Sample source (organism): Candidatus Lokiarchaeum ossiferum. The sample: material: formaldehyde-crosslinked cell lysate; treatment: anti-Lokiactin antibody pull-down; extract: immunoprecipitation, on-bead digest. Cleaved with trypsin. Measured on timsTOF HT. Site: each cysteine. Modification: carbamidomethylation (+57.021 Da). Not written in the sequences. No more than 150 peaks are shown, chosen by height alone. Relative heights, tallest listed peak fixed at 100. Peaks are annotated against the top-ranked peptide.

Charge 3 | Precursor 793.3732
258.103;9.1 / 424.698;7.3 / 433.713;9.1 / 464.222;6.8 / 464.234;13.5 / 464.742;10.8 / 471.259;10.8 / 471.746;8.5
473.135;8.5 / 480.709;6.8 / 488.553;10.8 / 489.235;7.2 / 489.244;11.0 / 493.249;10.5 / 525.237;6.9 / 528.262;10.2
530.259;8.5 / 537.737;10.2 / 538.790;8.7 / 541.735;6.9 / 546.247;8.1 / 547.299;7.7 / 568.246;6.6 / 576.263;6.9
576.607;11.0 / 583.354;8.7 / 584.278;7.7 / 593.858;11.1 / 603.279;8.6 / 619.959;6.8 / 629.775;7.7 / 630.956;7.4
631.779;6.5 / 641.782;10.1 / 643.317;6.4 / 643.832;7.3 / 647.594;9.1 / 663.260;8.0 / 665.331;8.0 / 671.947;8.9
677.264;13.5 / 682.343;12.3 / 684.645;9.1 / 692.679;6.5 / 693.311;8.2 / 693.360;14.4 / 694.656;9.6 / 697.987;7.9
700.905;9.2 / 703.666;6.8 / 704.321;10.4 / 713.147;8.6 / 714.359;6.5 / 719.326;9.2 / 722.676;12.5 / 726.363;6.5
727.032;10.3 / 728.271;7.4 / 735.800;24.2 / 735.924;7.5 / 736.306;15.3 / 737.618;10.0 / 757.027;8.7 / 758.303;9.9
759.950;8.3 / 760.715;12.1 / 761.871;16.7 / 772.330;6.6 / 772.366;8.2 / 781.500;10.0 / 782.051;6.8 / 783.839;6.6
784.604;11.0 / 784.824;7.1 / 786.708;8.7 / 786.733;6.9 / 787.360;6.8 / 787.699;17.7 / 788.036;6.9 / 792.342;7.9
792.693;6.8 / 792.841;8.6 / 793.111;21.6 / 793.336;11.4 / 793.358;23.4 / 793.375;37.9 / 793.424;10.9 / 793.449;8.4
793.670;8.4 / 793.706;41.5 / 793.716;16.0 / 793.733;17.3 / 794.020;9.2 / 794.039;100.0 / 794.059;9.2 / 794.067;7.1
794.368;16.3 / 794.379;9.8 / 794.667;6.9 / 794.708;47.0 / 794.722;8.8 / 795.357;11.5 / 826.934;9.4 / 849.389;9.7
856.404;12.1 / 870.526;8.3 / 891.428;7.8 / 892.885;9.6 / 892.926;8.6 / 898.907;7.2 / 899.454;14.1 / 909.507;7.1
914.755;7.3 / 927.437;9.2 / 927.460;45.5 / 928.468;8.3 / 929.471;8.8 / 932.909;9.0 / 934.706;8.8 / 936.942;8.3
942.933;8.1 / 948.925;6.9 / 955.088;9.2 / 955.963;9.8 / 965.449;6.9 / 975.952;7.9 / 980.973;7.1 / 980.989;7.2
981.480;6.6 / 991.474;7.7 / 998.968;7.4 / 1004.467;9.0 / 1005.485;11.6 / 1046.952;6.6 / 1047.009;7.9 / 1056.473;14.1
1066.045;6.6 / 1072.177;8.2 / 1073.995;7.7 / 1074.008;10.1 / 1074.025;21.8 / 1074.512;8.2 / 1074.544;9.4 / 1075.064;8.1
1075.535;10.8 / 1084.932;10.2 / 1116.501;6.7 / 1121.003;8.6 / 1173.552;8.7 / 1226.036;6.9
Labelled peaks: 538.790 = y9-H2O++; 541.735 = b9++; 665.331 = y5-NH3; 682.343 = y5; 728.271 = b6; 735.800 = b13++; 736.306 = b13++ isotope; 761.871 = y13++; 783.839 = b14-NH3++; 787.360 = precursor-H2O+++; 787.699 = precursor-NH3+++; 788.036 = precursor-NH3+++ isotope; 793.375 = precursor+++; 899.454 = y15++; 980.989 = y16++; 991.474 = b17++; 1074.025 = y18++; 1116.501 = b19++
Rank 1: CAGEYFKPEDSGELLVWYSK (confidence 90%)
Calculated mass: 2377.0936 Da | Precursor error: +1.7 ppm | Bonds covered: 10 of 19 | Source protein: VWFA domain-containing protein (NEF87_004186, A0ABY6HX00) | Location: 729-748 | Species: Candidatus Lokiarchaeum | Residues the ladder does not order: C1-A2, G3-E4, P8-E9, D10-E13, V16-W17, Y18-S19